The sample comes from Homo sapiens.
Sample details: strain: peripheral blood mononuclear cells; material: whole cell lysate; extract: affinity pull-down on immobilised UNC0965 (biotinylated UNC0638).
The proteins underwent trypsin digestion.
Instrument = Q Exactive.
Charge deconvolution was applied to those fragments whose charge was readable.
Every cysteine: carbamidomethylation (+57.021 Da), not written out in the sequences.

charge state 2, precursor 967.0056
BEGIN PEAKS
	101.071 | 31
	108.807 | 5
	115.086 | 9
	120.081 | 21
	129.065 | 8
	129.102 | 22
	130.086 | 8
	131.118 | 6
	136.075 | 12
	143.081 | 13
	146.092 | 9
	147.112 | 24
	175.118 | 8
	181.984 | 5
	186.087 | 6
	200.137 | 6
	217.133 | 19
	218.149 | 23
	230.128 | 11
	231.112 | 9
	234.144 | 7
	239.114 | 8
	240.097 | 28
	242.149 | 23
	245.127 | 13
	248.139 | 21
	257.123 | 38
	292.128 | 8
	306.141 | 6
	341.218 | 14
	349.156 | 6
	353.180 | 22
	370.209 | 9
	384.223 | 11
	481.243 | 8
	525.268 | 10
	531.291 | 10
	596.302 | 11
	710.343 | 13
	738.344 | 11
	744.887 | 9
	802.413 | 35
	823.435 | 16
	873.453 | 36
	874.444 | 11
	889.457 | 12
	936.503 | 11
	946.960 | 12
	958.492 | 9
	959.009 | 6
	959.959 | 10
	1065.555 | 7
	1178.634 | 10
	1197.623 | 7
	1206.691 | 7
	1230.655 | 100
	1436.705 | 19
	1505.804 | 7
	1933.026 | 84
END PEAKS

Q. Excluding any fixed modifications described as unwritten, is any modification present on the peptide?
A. No, none to report.

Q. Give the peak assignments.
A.
147.112,y1
234.144,y2
525.268,y4
596.302,y5
710.343,y6
823.435,y7
936.503,y8
1065.555,y9
1178.634,y10
257.123,b2
370.209,b3
129.102,y1-18
130.086,y1-17
239.114,b2-18
240.097,b2-17
353.180,b3-17
481.243,b4-17
738.344,b6-17
101.071,a1
958.492,parent-17^2
341.218,int LLN
136.075,immonium Y

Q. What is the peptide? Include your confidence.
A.
* QQLQQELELLNAYQSK, probability 0.99

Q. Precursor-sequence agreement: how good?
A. Calculated m/z: 967.0049; error: +0.7 ppm.

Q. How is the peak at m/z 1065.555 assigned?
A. That's y9 at m/z 1065.555, in other words the last 9 residues (ELLNAYQSK), charge 1+.

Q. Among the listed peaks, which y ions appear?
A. y1, y2, y4, y5, y6, y7, y8, y9 and y10.